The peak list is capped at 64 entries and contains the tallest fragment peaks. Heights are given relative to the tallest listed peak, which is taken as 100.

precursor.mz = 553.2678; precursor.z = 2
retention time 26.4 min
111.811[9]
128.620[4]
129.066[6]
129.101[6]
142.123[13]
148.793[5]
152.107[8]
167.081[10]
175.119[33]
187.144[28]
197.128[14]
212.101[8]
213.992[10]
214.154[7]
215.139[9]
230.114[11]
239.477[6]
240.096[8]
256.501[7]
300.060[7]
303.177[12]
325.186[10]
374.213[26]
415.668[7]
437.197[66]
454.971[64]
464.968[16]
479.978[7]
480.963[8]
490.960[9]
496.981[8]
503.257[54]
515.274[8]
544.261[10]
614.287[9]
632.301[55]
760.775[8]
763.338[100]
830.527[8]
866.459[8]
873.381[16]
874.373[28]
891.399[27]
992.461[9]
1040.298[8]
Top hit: LTQMEEAQR (prob. 0.99)
Mods: none
Elemental formula: C44H76N14O17S
Theoretical neutral mass: 1104.5234 Da
Precursor mass error: -2.1 ppm
Share of listed intensity explained: 66%
Protein: Outer kinetochore KNL1 complex subunit ZWINT (ZWINT, O95229)
Protein's organism: Homo sapiens
Order taken from the database: L1-T2
Explained peaks:
111.811[9] ?
128.620[4] ?
129.066[6] ?
129.101[6] ?
142.123[13] ?
148.793[5] ?
152.107[8] ?
167.081[10] ?
175.119[33] y1
187.144[28] a2
197.128[14] b2-H2O
212.101[8] TQ-H2O internal
213.992[10] ?
214.154[7] ?
215.139[9] b2
230.114[11] TQ internal
239.477[6] ?
240.096[8] ?
256.501[7] ?
300.060[7] ?
303.177[12] y2
325.186[10] b3-H2O
374.213[26] y3
415.668[7] ?
437.197[66] y7-H2O^2+
454.971[64] ?
464.968[16] ?
479.978[7] ?
480.963[8] ?
490.960[9] ?
496.981[8] ?
503.257[54] y4
515.274[8] ?
544.261[10] p-H2O^2+
614.287[9] y5-H2O
632.301[55] y5
760.775[8] ?
763.338[100] y6
830.527[8] ?
866.459[8] ?
873.381[16] y7-H2O
874.373[28] y7-NH3
891.399[27] y7
992.461[9] ?
1040.298[8] ?

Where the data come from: Material from Homo sapiens was analysed. For these spectra the fragmentation method was HCD.